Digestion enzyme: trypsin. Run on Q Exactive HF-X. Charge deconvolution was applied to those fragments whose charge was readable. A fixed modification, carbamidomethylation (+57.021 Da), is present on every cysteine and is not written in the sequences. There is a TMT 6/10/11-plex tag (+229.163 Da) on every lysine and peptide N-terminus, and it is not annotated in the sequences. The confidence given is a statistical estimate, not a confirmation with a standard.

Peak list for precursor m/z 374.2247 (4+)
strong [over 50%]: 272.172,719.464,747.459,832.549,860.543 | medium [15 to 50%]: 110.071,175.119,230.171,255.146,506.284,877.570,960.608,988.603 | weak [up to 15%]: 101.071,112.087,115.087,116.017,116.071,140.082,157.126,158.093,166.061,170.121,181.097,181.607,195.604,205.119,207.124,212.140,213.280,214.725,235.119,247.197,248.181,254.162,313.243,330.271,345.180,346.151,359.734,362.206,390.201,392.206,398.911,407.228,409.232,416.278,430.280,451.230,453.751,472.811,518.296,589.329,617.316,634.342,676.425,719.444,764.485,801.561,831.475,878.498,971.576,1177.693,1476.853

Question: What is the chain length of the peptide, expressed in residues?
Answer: It has 8 residues.

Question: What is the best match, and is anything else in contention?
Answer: CKIQPHPR (confidence 99%)

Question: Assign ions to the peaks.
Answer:
175.119,y1
272.172,y2
409.232,y3
205.119,y3++
506.284,y4
634.342,y5
390.201,b1
747.459,b2
860.543,b3
988.603,b4
158.093,y1-NH3
254.162,y2-H2O
255.146,y2-NH3
392.206,y3-NH3
617.316,y5-NH3
971.576,b4-NH3
362.206,a1
719.464,a2
832.549,a3
960.608,a4
207.124,internal PH-CO
235.119,internal PH
101.071,immonium Q
110.071,immonium H
112.087,immonium R-NH3
230.171,cleaved tag

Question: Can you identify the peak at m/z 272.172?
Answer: m/z 272.172 is assigned as y2, that is, the last 2 residues (PR), charge 1+.

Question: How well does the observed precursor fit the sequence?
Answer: Compared with the calculated m/z (374.2248), the error amounts to -0.4 ppm.